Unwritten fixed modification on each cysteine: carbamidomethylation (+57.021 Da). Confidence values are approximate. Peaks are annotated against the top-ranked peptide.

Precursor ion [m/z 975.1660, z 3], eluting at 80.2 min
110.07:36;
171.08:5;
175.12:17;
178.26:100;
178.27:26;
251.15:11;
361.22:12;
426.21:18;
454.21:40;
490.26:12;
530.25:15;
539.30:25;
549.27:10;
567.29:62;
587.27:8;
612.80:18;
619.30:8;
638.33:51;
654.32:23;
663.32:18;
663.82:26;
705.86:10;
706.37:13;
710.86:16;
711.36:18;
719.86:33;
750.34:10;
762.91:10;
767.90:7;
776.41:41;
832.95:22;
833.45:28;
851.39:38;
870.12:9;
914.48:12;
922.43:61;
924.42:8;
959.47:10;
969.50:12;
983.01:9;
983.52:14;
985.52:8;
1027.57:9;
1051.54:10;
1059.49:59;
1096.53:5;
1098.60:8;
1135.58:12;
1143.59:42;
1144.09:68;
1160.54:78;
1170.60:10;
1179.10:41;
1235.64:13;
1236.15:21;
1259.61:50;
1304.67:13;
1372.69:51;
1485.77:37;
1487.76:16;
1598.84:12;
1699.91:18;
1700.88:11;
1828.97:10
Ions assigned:
ion	m/z
y1 +R	175.12
y3 +SV	361.22
y4 +E	490.26
y5 +E	619.30
y6 +M	750.34
y7 +T	851.39
y8 +A	922.43
y9 +H	1059.49
y9++	530.25
y10 +T	1160.54
y11 +V	1259.61
y12 +L	1372.69
y13 +I	1485.77
y15 +TI	1699.91
y16++ +Q	914.48
y17++ +H	983.01
y18++ +H	1051.54
y20++ +PS	1143.59
y21++ +A	1179.10
y22++ +L	1235.64
b4	454.21
b5 +L	567.29
b6 +A	638.33
b9 +PSH	959.47
b10 +H	1096.53
b11++ +Q	612.80
b12++ +T	663.32
b13++ +I	719.86
b14++ +I	776.41
b15++ +L	832.95
y21-NH3++	1170.60
b2-H2O	171.08
b5-H2O	549.27
b12-H2O++	654.32
b13-H2O++	710.86
b21-H2O++	1144.09
a4	426.21
a5	539.30
parent-NH3+++	969.50
internal-HL	251.15
internal-PSHHQ	587.27
imm H	110.07
b12++ 13C	663.82
b13-H2O++ 13C	711.36
b15++ 13C	833.45
y17++ 13C	983.52
y22++ 13C	1236.15
Possible peptides:
1. STQHLAPSHHQTIILVTHATMEESVR	99%
Intensity explained: 81%
Bond coverage: 20 of 25
Source protein: Homoserine dehydrogenase (thrA, Q2K917)
Protein's organism: Rhizobium etli
Measured neutral mass: 2922.476 Da
Order not fixed by the main ion series: S1-H4, P7-S8, S24-V25

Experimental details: Sample organism: Rhizobium etli CFN 42. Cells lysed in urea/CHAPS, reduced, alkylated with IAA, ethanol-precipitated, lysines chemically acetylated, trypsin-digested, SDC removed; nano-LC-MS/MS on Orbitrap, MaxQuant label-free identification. Recorded for this sample: strain: CFN42; material: free-living cells; setting: free-living culture; time: 6 h growth; medium: minimal medium with ammonium chloride and succinate. Enzyme used for proteolysis: trypsin. Instrument and fragmentation method: LTQ, HCD.